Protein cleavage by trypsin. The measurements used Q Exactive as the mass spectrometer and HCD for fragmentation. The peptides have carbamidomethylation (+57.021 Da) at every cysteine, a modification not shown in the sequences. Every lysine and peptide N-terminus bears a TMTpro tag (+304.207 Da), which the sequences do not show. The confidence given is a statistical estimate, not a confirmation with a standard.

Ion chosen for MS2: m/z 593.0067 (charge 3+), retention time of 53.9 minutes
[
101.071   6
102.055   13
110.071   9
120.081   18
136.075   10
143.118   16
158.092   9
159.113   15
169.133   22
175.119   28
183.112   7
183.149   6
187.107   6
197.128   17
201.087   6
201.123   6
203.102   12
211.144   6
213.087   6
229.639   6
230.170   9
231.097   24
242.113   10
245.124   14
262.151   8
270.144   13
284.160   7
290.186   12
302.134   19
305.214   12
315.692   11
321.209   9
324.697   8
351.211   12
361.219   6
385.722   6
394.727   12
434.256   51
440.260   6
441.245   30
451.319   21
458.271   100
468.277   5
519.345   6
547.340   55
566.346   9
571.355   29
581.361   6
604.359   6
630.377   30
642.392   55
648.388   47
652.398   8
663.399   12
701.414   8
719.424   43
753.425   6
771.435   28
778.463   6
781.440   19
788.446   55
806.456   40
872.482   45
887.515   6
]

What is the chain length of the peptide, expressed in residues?
Residue count: 14.

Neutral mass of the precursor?
Multiplying (m/z − 1.00728) by 3 gives a neutral mass of 1775.998 Da.

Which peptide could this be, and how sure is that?
#1 ELTASVTEAIPVSR (0.99)

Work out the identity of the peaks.
102.06	immonium E
158.09	y1-NH3+
159.11	internal-SV-CO
169.13	internal-PV-CO
175.12	y1+
183.11	internal-VT-H2O
183.15	internal-IP-CO
187.11	internal-SV
197.13	internal-PV
201.09	internal-EA
201.12	internal-VT
203.10	internal-TE-CO
211.14	internal-IP
213.09	internal-TE-H2O
229.64	y4++
231.10	internal-TE
245.12	y2-NH3+
262.15	y2+
284.16	internal-PVS
302.13	internal-TEA
305.21	whole tag
361.22	y3+
434.26	b1+
440.26	y4-H2O+
441.25	y4-NH3+
458.27	y4+
519.35	a2+
547.34	b2+
571.36	y5+
630.38	b3-H2O+
642.39	y6+
648.39	b3+
701.41	b4-H2O+
719.42	b4+
753.43	y7-H2O+
771.44	y7+
778.46	a5+
788.45	b5-H2O+
806.46	b5+
872.48	y8+
887.52	b6-H2O+